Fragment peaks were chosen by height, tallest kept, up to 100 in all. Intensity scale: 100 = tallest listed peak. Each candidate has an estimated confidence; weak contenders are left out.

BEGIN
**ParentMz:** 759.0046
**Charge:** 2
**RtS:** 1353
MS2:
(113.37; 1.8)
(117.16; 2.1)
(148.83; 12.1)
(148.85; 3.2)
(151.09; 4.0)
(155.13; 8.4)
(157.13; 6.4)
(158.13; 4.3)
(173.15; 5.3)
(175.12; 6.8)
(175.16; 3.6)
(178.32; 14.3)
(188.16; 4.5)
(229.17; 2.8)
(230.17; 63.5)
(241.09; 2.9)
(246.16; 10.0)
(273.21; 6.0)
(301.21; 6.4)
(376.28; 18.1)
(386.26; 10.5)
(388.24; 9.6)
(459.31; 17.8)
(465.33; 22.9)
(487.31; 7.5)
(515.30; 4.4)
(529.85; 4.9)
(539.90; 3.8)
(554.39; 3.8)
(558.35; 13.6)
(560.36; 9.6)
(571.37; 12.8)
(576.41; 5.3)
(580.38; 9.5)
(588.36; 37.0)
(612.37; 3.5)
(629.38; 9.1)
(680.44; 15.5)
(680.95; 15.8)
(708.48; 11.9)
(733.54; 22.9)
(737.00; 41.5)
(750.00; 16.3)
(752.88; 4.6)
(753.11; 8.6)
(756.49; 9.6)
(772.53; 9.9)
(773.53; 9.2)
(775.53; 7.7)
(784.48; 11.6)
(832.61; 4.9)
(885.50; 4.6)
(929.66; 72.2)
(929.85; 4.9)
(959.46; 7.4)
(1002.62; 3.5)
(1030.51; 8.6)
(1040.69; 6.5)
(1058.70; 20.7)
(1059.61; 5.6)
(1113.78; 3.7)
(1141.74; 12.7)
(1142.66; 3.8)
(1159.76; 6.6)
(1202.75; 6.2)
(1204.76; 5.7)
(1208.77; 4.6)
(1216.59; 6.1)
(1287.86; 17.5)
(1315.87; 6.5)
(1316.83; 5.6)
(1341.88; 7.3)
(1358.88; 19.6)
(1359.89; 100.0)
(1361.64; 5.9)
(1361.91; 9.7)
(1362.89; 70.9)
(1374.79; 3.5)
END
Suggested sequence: TK(tmt)EPVK(tmt)K(tmt) (confidence 0.99)
Modifications: a TMT 6/10/11-plex tag on K2, a TMT 6/10/11-plex tag on K6 and a TMT 6/10/11-plex tag on K7; Explained intensity: 38%; Bonds covered: 6 of 6; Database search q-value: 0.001; Protein match: Heterogeneous nuclear ribonucleoprotein D0 (HNRNPD, Q14103); Protein positions: 177-183; Measured neutral mass: 1515.995 Da; Order not shown by the fragments: none
Assigned peaks:
| m/z | ion |
|---|---|
| 230.17 | whole tag |
| 376.28 | y1 |
| 459.31 | b2 |
| 465.33 | y4^2 |
| 529.85 | y5^2 |
| 554.39 | internal-PVK(tmt) |
| 560.36 | a3 |
| 571.37 | b6^2 |
| 588.36 | b3 |
| 708.48 | y6^2 |
| 733.54 | y2 |
| 750.00 | p-H2O^2 |
| 756.49 | a5 |
| 784.48 | b5 |
| 832.61 | y3 |
| 929.66 | y4 |
| 1040.69 | y5-H2O |
| 1058.70 | y5 |
| 1141.74 | b6 |

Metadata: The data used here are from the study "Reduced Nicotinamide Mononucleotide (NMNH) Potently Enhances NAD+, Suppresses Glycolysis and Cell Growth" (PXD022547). Sampled organism(s): Homo sapiens. Experimental condition: material: cultured cells. The peptides come from proteins digested with trypsin. Instrument used: Orbitrap Fusion Lumos. Fragmentation used: HCD.